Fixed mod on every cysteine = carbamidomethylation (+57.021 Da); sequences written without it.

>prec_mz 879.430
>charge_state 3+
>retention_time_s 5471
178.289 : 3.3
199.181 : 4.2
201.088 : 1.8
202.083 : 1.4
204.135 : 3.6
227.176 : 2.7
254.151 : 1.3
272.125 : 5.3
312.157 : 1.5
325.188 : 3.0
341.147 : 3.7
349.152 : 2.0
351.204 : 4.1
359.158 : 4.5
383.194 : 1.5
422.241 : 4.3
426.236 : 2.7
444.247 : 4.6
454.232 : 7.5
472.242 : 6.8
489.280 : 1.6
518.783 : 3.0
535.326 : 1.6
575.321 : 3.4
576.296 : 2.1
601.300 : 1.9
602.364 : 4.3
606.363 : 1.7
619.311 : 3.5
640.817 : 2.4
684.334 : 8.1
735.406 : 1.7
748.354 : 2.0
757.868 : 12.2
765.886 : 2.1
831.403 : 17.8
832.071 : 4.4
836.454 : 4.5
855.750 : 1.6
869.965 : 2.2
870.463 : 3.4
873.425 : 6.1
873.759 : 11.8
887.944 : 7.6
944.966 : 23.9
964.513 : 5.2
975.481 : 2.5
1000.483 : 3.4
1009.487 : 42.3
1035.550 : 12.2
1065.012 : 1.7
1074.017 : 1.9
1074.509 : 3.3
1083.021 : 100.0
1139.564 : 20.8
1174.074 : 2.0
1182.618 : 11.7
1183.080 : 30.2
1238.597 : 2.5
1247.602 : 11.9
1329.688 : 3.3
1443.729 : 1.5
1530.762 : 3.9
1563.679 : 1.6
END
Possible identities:
1. AAESLFENLFFSEDRYDLSAVGR 99%
PTMs: none; Explained intensity: 79%; Backbone bonds with an ion: 16 of 22; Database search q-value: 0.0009; From protein: DNA-directed RNA polymerase subunit beta (rpoB, P0A8V4); Protein positions: 380-402; Precursor neutral mass: 2635.268 Da; Termini: one end was not made by the enzyme; Residues the ladder does not order: R15-D17, S19-R23
Ions assigned: y5 at 489.280, y6 at 602.364, y9++ at 518.783, y10++ at 576.296, y11++ at 640.817, y12++ at 684.334, y13++ at 757.868, y14++ at 831.403, y15++ at 887.944, y16++ at 944.966, y17++ at 1009.487, y18++ at 1083.021, y19++ at 1139.564, y20++ at 1183.080, y21++ at 1247.602, y21+++ at 832.071, y22+++ at 855.750, b3 at 272.125, b4 at 359.158, b5 at 472.242, b6 at 619.311, b7 at 748.354, b9 at 975.481, b18++ at 1074.509, y17-H2O++ at 1000.483, y18-H2O++ at 1074.017, y20-H2O++ at 1174.074, y21-H2O++ at 1238.597, b4-H2O at 341.147, b5-H2O at 454.232, b6-H2O at 601.300, a5 at 444.247, p-H2O+++ at 873.425, p-NH3+++ at 873.759, int(AE) at 201.088

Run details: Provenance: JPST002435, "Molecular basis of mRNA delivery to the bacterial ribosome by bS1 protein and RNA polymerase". Taxonomy: Escherichia coli. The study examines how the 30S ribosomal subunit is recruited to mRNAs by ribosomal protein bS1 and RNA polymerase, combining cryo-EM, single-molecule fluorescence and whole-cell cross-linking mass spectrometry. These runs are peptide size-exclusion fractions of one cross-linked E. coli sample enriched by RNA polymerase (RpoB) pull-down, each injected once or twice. Sample details: fraction: peptide SEC fraction 8. Proteolytic enzyme: trypsin. Acquisition details: instrument Orbitrap Fusion Lumos, fragmentation HCD.